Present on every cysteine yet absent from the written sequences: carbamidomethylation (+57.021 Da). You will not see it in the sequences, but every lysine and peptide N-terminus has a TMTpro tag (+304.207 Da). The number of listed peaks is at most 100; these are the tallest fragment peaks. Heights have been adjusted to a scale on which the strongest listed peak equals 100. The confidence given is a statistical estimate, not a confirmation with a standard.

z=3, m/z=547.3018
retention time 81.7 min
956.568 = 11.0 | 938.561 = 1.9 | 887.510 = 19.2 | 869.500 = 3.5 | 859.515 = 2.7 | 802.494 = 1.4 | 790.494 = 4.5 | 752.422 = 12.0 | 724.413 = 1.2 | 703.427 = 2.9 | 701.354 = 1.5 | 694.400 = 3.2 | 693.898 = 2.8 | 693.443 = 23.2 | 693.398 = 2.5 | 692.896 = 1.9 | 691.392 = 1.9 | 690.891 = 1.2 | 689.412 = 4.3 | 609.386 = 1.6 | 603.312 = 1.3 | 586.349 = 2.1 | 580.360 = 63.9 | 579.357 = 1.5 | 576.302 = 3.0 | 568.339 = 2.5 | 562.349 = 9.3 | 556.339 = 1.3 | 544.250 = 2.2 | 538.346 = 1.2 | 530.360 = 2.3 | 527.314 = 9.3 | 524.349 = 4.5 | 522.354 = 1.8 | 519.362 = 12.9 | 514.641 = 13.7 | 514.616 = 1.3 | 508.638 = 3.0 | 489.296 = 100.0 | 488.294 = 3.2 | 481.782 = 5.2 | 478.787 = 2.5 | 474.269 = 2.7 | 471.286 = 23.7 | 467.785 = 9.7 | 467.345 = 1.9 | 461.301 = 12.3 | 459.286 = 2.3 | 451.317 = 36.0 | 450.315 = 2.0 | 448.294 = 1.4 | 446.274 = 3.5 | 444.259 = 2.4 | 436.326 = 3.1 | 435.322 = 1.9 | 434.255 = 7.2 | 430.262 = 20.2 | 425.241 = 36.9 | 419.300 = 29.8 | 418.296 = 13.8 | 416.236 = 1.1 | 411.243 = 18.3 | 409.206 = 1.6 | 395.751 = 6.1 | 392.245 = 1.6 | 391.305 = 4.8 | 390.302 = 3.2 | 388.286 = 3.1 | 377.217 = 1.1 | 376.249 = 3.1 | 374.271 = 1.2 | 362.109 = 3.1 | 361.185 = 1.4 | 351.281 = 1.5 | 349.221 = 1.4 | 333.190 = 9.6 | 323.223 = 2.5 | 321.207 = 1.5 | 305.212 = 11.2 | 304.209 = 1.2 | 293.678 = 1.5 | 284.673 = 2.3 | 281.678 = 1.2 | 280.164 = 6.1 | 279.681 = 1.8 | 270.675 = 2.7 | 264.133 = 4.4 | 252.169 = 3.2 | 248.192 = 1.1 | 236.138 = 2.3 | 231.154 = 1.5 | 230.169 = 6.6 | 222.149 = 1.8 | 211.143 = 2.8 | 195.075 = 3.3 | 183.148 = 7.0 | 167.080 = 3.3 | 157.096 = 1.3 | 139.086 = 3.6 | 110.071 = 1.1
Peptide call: PSPPS(+79.97)PIEK (50%); PSPPS(+79.97)PLEK (50%)
Mass alone cannot separate the I and L versions.
Measured neutral mass: 1638.884 Da
Peak annotations for the first candidate:
183.148: int(PI-28)
211.143: int(PI)
281.678: y2-18^2+
305.212: whole tag
362.109: int(PPS(+79.97))
374.271: a1
395.751: y4^2+
430.262: y5-98^2+
451.317: y1
461.301: a2
471.286: b2-18
478.787: y6-98^2+
489.296: b2
514.641: parent-98^3+
527.314: y7-98^2+
562.349: y2-18
568.339: b3-18
576.302: y7^2+
580.360: y2
586.349: b3
693.443: y3
752.422: b5-98
790.494: y4
859.515: y5-98
956.568: y6-98

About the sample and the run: The sample: fraction: 6. The peptides come from proteins digested with trypsin. Method used for fragmentation: HCD.